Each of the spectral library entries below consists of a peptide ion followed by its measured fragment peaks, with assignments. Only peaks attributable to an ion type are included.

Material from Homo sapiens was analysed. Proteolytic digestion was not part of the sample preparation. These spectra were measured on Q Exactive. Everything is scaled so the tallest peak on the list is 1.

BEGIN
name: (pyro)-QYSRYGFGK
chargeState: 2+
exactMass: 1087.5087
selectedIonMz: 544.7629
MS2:
peak 84.082 0.793 [imm. K-NH3]
peak 101.108 0.047 [imm. K]
peak 120.081 0.455 [imm. F]
peak 129.103 0.718 [y1-H2O]
peak 130.087 0.404 [y1-NH3]
peak 136.076 0.225 [imm. Y]
peak 147.113 0.349 [y1]
peak 186.124 0.200 [y2-H2O]
peak 187.109 0.090 [y2-NH3]
peak 204.135 0.494 [y2]
peak 247.108 0.155 [a2]
peak 351.203 0.088 [y3]
peak 362.136 0.047 [b3]
peak 408.224 0.109 [y4]
peak 501.211 0.105 [b4-NH3]
peak 518.237 0.338 [b4]
peak 571.289 0.107 [y5]
peak 653.305 0.097 [a5]
peak 664.274 0.057 [b5-NH3]
peak 681.300 0.095 [b5]
peak 710.329 0.122 [a6]
peak 721.295 0.095 [b6-NH3]
peak 738.322 0.686 [b6]
peak 797.393 0.058 [y7-NH3]
peak 814.421 0.061 [y7]
peak 857.395 1.000 [a7]
peak 885.391 0.417 [b7]
peak 914.417 0.385 [a8]
peak 942.412 0.461 [b8]
peak 1088.519 0.913 [precursor]
END
Confidence: 99%

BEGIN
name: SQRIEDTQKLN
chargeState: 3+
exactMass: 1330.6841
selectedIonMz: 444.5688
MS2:
peak 102.056 0.437 [imm. E]
peak 133.061 0.523 [y1]
peak 216.098 0.234 [b2]
peak 372.199 1.000 [b3]
peak 374.241 0.499 [y3]
peak 399.235 0.175 [int RIE]
peak 457.289 0.606 [a4]
peak 485.279 0.560 [b4]
peak 502.302 0.269 [y4]
peak 514.263 0.244 [int RIED]
peak 586.328 0.532 [a5]
peak 603.348 0.251 [y5]
peak 614.327 0.596 [b5]
peak 729.352 0.440 [b6]
END
Confidence: 99%

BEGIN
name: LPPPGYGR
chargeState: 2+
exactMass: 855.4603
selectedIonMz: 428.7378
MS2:
peak 70.066 0.851 [imm. P]
peak 86.097 0.237 [imm. L/I]
peak 112.087 0.026 [imm. R-NH3]
peak 136.076 0.053 [imm. Y]
peak 175.119 0.026 [y1]
peak 183.150 0.222 [a2]
peak 195.114 0.040 [int PP]
peak 211.144 0.105 [b2]
peak 452.226 0.073 [y4]
peak 549.279 0.465 [y5]
peak 629.307 0.058 [y6-NH3]
peak 646.332 1.000 [y6]
peak 743.383 0.196 [y7]
END
Confidence: 99%